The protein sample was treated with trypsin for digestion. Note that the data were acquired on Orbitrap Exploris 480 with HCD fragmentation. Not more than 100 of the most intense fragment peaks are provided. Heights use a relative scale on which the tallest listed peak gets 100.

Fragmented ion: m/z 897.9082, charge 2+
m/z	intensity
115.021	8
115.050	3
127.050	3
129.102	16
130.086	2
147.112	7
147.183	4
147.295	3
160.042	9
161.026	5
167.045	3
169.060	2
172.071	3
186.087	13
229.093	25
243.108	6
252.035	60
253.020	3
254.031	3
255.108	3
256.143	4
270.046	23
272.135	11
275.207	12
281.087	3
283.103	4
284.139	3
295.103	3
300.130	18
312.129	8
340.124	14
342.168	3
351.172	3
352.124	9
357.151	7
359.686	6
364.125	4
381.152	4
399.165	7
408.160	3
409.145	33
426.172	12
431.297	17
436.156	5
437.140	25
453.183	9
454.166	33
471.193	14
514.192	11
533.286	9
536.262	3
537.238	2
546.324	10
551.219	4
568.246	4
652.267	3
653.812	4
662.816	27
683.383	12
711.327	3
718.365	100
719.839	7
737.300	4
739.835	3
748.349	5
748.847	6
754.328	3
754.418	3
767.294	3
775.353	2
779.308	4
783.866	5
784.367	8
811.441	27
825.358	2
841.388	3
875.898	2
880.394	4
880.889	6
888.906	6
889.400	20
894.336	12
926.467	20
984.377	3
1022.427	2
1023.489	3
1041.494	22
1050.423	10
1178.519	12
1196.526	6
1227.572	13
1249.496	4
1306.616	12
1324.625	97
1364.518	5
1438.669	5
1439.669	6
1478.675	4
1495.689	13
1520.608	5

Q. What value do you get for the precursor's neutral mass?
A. That works out to 1793.802 Da: (m/z − 1.00728) × 2.

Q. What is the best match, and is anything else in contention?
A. GGNAGNPWDDGAHDGVKK (very high)

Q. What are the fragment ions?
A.
| m/z | ion |
|---|---|
| 115.050 | b2 |
| 129.102 | y1-H2O |
| 130.086 | y1-NH3 |
| 147.112 | y1 |
| 172.071 | internal GN |
| 186.087 | internal NA |
| 229.093 | b3 |
| 243.108 | internal GNA |
| 256.143 | internal PW-CO |
| 272.135 | a4 |
| 275.207 | y2 |
| 283.103 | b4-NH3 |
| 284.139 | internal PW |
| 300.130 | b4 |
| 340.124 | b5-NH3 |
| 357.151 | b5 |
| 381.152 | internal DGAH |
| 399.165 | internal PWD |
| 431.297 | y4 |
| 453.183 | b6-H2O |
| 454.166 | b6-NH3 |
| 471.193 | b6 |
| 514.192 | internal PWDD |
| 546.324 | y5 |
| 551.219 | b7-NH3 |
| 568.246 | b7 |
| 653.812 | y12-H2O²⁺ |
| 662.816 | y12²⁺ |
| 683.383 | y6 |
| 711.327 | y13-NH3²⁺ |
| 719.839 | y13²⁺ |
| 737.300 | b8-NH3 |
| 739.835 | y14-NH3²⁺ |
| 748.349 | y14²⁺ |
| 748.847 | y14²⁺ 13C |
| 754.328 | b8 |
| 754.418 | y7 |
| 775.353 | y15-NH3²⁺ |
| 783.866 | y15²⁺ |
| 784.367 | y15²⁺ 13C |
| 811.441 | y8 |
| 888.906 | p-H2O²⁺ |
| 889.400 | p-NH3²⁺ |
| 926.467 | y9 |
| 984.377 | b10 |
| 1023.489 | y10-H2O |
| 1041.494 | y10 |
| 1227.572 | y11 |
| 1249.496 | b13 |
| 1306.616 | y12-H2O |
| 1324.625 | y12 |
| 1364.518 | b14 |
| 1438.669 | y13 |
| 1439.669 | y13 13C |
| 1478.675 | y14-NH3 |
| 1495.689 | y14 |
| 1520.608 | b16 |

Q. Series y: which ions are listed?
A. y1, y2, y4, y5, y6, y7, y8, y9, y10, y11, y12, y13, y14 and y15.

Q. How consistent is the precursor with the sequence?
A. Theoretical m/z 897.9113; mass error -3.5 ppm.